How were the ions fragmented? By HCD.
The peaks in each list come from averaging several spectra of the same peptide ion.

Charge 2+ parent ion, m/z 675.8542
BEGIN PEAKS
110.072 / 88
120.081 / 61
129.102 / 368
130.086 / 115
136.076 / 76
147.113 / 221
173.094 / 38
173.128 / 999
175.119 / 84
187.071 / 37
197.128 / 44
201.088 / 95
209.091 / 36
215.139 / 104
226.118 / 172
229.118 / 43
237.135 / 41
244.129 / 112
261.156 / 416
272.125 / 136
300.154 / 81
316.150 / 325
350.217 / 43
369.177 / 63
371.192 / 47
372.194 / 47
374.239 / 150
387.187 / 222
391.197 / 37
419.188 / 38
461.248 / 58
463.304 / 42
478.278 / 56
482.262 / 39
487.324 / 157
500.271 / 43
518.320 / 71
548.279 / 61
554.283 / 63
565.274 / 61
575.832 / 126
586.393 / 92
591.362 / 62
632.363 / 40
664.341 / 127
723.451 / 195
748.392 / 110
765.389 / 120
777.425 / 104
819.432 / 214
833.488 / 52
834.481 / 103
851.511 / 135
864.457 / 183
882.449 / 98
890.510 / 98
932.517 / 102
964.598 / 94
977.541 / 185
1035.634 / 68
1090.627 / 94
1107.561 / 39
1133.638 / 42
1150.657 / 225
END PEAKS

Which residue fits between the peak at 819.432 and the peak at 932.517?
The separation is 113.085, consistent with leucine or isoleucine (L/I) at residue mass 113.084.

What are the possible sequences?
- AEAFIASLSASQR (99%)

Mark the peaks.
y(8)	819.432
b(3)	272.125
a(3)	244.129
y(7)	748.392
y(9)	932.517
b(2)	201.088
y(1)	175.119
y(5)	548.279
Imm-F	120.081
y(4)	461.248
y(3)-H2O	372.194
a(2)	173.094
b(4)	419.188
a(4)	391.197

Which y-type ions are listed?
y1, y4, y5, y7, y8 and y9.